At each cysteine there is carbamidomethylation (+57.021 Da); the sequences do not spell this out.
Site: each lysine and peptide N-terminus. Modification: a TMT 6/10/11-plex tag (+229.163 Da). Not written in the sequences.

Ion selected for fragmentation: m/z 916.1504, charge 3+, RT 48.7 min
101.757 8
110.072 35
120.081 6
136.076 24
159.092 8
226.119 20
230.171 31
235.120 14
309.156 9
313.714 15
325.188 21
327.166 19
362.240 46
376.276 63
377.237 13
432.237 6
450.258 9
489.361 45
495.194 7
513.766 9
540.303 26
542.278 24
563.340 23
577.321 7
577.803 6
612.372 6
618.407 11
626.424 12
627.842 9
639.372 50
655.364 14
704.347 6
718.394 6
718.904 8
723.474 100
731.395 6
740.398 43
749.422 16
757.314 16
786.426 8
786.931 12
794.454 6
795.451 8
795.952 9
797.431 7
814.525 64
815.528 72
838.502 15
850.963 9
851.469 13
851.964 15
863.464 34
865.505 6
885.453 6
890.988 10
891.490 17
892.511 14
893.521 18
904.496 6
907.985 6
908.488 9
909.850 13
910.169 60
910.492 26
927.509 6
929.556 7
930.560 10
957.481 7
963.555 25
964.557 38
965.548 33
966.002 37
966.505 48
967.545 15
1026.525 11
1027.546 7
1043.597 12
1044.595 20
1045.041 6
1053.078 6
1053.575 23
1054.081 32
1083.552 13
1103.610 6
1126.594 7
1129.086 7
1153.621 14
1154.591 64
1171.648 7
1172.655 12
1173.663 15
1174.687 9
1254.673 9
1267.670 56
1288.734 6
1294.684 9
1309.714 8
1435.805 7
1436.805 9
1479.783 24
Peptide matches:
  GYIWNYGALPQTWEDPHLK (99%)
Bonds covered: 16 of 18
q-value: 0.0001
Protein's organism: Rattus norvegicus
Assignments:
376.276	y1
489.361	y2
626.424	y3
313.714	y3^2
723.474	y4
362.240	y4^2
838.502	y5
967.545	y6
1153.621	y7
577.321	y7^2
1254.673	y8
627.842	y8^2
1479.783	y10
740.398	y10^2
450.258	b2
563.340	b3
749.422	b4
863.464	b5
1026.525	b6
1083.552	b7
1154.591	b8
1267.670	b9
851.964	y13-H2O^2
1126.594	a8
226.119	internal PQ
235.120	internal PH
309.156	internal PQT-H2O
327.166	internal PQT
757.314	internal PQTWED
110.072	H immonium
136.076	Y immonium
159.092	W immonium
230.171	cleaved tag

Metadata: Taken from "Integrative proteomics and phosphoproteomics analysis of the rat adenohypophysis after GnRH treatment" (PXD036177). Sample organism: Rattus norvegicus. Conditions of this sample: material: adenohypophysis; multiplexed conditions: negative control and GnRH (gonadorelin) treated. The digesting enzyme was trypsin. Precursors were fragmented using HCD; instrument: Q Exactive HF.